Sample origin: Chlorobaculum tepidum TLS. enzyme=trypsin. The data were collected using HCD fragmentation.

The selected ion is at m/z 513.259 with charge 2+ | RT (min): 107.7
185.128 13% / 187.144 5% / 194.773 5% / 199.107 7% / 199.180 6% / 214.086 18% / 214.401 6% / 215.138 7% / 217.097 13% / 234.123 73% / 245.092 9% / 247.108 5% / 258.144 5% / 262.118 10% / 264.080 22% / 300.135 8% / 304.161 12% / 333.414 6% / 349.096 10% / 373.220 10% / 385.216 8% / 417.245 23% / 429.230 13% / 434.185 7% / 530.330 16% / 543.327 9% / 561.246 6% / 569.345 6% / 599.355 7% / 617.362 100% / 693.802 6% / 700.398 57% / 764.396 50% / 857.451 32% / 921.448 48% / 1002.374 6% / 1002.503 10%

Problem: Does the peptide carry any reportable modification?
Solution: Yes. On the peptide: oxidation on M3.

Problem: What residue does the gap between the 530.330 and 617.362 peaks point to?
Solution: The peaks are 87.032 apart, matching serine (S) with residue mass 87.032.

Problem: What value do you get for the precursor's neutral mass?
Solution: 1024.503 Da = 2 × (m/z − 1.00728).

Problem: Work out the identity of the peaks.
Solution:
ion	m/z
y5	617.362
a2	234.123
y6-64	700.398
y6	764.396
y3	417.245
y4	530.330
y2	304.161
b2	262.118
b2-17	245.092
y5-18	599.355

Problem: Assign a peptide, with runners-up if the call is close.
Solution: NFM[+15.9949]SLLER
Confidence in the match: confident, 99%
Alternative assignments: none in contention

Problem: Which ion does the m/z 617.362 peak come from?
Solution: m/z 617.362 is assigned as y5, that is, the last 5 residues (SLLER), charge 1+.

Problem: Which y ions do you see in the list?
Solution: y2, y3, y4, y5 and y6.